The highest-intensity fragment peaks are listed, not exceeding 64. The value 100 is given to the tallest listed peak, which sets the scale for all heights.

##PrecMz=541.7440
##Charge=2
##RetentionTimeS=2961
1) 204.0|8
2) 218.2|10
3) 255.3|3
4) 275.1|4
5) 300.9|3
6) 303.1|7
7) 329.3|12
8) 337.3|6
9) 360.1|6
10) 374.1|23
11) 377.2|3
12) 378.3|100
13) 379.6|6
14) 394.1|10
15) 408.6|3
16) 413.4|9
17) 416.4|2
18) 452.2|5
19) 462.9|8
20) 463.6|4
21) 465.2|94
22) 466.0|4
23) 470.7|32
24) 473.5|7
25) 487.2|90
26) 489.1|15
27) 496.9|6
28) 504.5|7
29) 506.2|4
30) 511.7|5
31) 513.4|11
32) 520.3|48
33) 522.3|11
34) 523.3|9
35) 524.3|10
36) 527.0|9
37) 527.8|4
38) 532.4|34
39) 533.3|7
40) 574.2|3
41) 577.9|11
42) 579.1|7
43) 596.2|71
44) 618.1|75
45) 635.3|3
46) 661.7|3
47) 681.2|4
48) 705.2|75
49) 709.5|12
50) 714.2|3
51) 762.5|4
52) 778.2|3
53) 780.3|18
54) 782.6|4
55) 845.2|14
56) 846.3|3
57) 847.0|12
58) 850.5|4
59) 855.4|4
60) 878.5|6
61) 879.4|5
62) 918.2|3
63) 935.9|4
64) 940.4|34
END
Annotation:
  218.2 y2
  378.3 y3
  465.2 y4
  596.2 y5
  709.5 y6
  780.3 y7
  940.4 y8
  470.7 y8(2+)
  303.1 b2
  374.1 b3
  487.2 b4
  618.1 b5
  705.2 b6
  360.1 y3-18
  579.1 y5-17
  918.2 b8-18
  275.1 a2
  532.4 precursor-18(2+)
Call: [+43.0058]-VC[+57.0215]ALMSC[+57.0215]AK (very likely)
Modifications: carbamylation on the N-terminus, carbamidomethylation on C2 and carbamidomethylation on C7
Calculated monoisotopic mass: 1081.4719 Da
Backbone bonds with an ion: 7 of 8
From protein: Aldo-keto reductase family 1 member B1 (Akr1b1, P45376)
Precursor neutral mass: 1081.473 Da
Residues whose order the peaks leave open: A8-K9

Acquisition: Sample organism: Mus musculus. Sample conditions: run type: fraction series; material: testis; extract: phosphopeptides, SCX-IMAC enrichment; fraction: 3. The peptides result from digestion with trypsin. Fragmentation by CID; spectra measured on LTQ Orbitrap. Fragment m/z values are accurate only to about 0.5.